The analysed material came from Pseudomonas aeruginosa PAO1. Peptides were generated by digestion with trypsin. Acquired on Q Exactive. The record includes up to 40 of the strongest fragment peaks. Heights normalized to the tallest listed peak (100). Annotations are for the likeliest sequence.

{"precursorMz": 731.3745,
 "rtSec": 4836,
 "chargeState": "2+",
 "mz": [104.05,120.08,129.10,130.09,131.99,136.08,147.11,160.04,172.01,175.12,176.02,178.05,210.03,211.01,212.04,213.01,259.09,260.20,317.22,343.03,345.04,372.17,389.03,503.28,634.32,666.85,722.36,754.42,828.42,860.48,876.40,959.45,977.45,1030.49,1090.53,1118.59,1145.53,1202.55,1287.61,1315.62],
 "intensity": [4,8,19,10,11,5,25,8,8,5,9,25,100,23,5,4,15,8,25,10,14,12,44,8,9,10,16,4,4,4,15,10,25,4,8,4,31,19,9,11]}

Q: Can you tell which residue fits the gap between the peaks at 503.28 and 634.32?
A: Taking the difference yields 131.04, in agreement with methionine (M), residue mass 131.04.

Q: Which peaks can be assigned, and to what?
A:
147.11,y1
260.20,y2
317.22,y3
503.28,y5
634.32,y6
666.85,y12++
828.42,b7
959.45,b8
1030.49,b9
1145.53,b10
1202.55,b11
1315.62,b12
129.10,y1-H2O
130.09,y1-NH3
722.36,precursor-H2O++
104.05,M immonium

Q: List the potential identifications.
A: {"ESDRIQVMADGLK": "very high, 99%"}

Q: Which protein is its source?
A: 3-phosphoshikimate 1-carboxyvinyltransferase (aroA, A0A5E5R794), residues 655 to 667 (other genes whose proteins hold it: 1).

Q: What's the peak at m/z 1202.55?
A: At m/z 1202.55 the ion is b11, which denotes the first 11 residues (ESDRIQVMADG), charge 1+.

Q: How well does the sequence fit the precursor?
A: The error is +3.5 ppm, given a calculated m/z of 731.3719.

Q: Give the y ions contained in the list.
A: y1, y2, y3, y5, y6 and y12.